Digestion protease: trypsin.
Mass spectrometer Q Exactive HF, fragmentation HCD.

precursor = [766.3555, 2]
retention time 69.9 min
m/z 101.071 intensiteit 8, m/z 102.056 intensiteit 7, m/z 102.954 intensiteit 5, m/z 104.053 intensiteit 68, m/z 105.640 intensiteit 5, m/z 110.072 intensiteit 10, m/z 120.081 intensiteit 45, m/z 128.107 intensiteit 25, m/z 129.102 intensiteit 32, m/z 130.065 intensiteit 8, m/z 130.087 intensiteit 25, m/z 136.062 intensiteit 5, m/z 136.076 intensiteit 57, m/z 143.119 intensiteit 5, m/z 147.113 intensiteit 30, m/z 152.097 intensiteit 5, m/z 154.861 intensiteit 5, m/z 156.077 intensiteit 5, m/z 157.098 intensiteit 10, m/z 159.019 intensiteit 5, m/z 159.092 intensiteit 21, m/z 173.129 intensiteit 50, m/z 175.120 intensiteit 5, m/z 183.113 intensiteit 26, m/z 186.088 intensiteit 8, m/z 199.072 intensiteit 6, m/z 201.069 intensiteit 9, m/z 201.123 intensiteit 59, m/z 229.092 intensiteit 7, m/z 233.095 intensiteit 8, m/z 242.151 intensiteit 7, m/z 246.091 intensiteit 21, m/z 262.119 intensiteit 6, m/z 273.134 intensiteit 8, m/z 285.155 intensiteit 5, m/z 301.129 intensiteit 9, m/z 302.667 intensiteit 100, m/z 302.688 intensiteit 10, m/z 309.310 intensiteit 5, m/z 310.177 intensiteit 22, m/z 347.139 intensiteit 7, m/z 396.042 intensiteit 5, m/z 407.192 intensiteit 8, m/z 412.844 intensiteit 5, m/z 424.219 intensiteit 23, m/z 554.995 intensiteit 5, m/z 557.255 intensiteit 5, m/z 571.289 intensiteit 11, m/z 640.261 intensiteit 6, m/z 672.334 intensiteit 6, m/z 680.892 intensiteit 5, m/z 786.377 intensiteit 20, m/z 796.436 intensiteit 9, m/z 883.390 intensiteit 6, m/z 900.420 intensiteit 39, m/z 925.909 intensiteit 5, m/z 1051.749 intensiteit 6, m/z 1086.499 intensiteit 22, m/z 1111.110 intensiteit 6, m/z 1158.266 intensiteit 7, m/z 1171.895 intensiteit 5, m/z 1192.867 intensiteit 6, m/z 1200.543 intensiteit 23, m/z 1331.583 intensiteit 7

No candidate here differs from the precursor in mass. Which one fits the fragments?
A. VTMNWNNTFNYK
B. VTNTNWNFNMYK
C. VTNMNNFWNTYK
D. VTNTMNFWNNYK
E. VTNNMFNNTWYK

Best fit: A

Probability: 0.99
Fragment ions:
104.053 M immonium
120.081 F immonium
129.102 y1-H2O
130.087 y1-NH3
136.076 Y immonium
147.113 y1
159.092 W immonium
173.129 a2
183.113 b2-H2O
201.123 b2
229.092 internal NN
233.095 internal TM
246.091 internal MN
262.119 internal FN
273.134 internal NW-CO
301.129 internal NW
310.177 y2
347.139 internal TMN
407.192 y3-NH3
424.219 y3
571.289 y4
672.334 y5
786.377 y6
883.390 y7-NH3
900.420 y7
1086.499 y8
1200.543 y9
1331.583 y10